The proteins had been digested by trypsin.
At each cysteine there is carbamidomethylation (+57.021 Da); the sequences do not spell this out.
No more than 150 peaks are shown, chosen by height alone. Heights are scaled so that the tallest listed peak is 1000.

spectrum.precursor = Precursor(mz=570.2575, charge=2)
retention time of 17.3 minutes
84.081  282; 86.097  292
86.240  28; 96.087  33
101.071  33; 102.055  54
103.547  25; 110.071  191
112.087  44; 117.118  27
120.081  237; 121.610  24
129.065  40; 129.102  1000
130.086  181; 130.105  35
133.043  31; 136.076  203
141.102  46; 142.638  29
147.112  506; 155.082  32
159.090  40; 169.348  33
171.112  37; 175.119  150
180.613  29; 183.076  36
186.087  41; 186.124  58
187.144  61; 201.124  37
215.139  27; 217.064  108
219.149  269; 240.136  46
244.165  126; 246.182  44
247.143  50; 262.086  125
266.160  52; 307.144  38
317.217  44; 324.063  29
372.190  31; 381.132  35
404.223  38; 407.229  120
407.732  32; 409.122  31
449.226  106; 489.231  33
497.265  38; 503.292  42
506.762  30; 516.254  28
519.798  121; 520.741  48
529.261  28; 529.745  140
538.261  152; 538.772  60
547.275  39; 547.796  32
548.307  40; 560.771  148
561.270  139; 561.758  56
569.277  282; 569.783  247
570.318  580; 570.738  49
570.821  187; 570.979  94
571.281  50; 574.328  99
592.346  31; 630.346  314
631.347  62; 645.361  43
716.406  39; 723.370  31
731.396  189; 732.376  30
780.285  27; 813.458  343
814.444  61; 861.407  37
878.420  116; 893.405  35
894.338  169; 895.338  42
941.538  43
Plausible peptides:
  M(ox)NM(ox)TPSEAVK | 99%
Mods: oxidation on M1 and oxidation on M3 | Calculated monoisotopic mass: 1138.4998 Da | Precursor error: +0.5 ppm | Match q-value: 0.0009 | Precursor neutral mass: 1138.500 Da | Residues the ladder does not order: M1-N2, P5-E7
Ion assignments: 147.112 = y1 | 246.182 = y2 | 317.217 = y3 | 630.346 = y6 | 731.396 = y7 | 878.420 = y8 | 262.086 = b2 | 409.122 = b3 | 894.338 = b8 | 129.102 = y1-H2O | 130.086 = y1-NH3 | 861.407 = y8-NH3 | 381.132 = a3 | 538.261 = p-CH4SO++ | 84.081 = Imm-K-NH3 | 102.055 = Imm-E | 130.105 = y1-H2O 13C | 631.347 = y6 13C | 895.338 = b8 13C